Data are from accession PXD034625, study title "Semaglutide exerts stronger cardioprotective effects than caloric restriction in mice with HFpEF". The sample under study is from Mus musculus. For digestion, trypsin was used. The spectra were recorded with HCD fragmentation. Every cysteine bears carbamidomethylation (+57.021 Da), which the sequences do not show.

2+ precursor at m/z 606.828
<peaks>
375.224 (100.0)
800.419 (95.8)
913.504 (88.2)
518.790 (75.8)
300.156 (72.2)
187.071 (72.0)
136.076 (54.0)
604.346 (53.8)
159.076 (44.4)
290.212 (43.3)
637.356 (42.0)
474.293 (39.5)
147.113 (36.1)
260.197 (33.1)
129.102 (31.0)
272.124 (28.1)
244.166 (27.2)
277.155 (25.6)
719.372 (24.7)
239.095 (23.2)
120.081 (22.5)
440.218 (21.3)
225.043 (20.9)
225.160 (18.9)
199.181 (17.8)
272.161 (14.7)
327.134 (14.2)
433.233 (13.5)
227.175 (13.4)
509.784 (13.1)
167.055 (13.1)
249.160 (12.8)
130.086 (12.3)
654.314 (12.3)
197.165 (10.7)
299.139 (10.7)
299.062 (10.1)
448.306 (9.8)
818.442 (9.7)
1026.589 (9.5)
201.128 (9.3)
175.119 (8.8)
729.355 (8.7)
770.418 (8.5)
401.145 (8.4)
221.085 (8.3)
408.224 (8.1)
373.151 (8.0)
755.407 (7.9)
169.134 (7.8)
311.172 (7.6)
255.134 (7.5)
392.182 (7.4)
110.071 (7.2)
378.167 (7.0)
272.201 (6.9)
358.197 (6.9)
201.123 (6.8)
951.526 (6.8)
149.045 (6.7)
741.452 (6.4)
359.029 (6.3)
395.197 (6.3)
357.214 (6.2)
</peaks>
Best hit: DAILYYVN[Deamidated]LK
Reliability: near certain
Modified residues: deamidation on N8
Taxon: Mus musculus
Assignments:
y1 147.113
y2 260.197
y3 375.224
y4 474.293
y5 637.356
y6 800.419
y7 913.504
y8 1026.589
b2 187.071
b3 300.156
y1-H2O 129.102
y1-NH3 130.086
y3-H2O 357.214
y3-NH3 358.197
a2 159.076
a3 272.161
int. IL-CO 199.181
int. IL 227.175
int. LY-CO 249.160
int. LY 277.155
int. YY-CO 299.139
int. YY 327.134
int. YVN[Deamidated] 378.167
int. LYY 440.218
Imm-Y 136.076